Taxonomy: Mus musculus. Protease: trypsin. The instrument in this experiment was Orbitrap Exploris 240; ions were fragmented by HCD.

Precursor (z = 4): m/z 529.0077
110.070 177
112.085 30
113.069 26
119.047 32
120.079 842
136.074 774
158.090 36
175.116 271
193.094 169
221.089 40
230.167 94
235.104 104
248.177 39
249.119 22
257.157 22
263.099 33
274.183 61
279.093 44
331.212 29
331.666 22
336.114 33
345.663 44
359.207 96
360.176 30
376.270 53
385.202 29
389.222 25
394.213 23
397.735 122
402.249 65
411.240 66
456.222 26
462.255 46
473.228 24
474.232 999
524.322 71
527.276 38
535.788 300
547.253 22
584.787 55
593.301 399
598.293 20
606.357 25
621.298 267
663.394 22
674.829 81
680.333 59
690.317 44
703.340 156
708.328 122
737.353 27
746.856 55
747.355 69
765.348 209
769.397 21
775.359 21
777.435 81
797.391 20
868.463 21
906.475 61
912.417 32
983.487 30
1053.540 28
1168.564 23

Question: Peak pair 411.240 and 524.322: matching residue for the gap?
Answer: The distance between the peaks is 113.082, which fits the residue mass of leucine or isoleucine (L/I), 113.084.

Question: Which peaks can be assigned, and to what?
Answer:
175.116,y1
274.183,y2
411.240,y3
524.322,y4
397.735,y6^2
462.255,y7^2
535.788,y8^2
593.301,y9^2
674.829,y10^2
703.340,y11^2
746.856,y12^2
359.207,b1
474.232,b2
621.298,b3
708.328,b4
765.348,b5
158.090,y1-NH3
257.157,y2-NH3
394.213,y3-NH3
663.394,y5-NH3
777.435,y6-NH3
389.222,y6-NH3^2
906.475,y7-NH3
1053.540,y8-NH3
527.276,y8-NH3^2
1168.564,y9-NH3
584.787,y9-NH3^2
456.222,b2-H2O
690.317,b4-H2O
331.212,a1
680.333,a4
737.353,a5
193.094,int GY-CO
221.089,int GY
235.104,int FS
263.099,int DF
279.093,int YD
336.114,int GYD
547.253,int FENR
110.070,Imm-H
112.085,Imm-R-NH3
120.079,Imm-F
136.074,Imm-Y
230.167,tag ion
747.355,y12^2 iso1

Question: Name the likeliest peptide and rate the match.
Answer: [TMT6plex]-EDFSGYDFENRLHVR
Posterior probability: 0.99

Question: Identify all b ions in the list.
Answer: b1, b2, b3, b4 and b5.

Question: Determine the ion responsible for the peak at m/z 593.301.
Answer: m/z 593.301 is due to y9^2, that is, the last 9 residues (DFENRLHVR), charge 2+.

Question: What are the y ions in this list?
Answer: y1, y2, y3, y4, y6, y7, y8, y9, y10, y11 and y12.

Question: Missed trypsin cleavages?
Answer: 1 left uncut: after R11.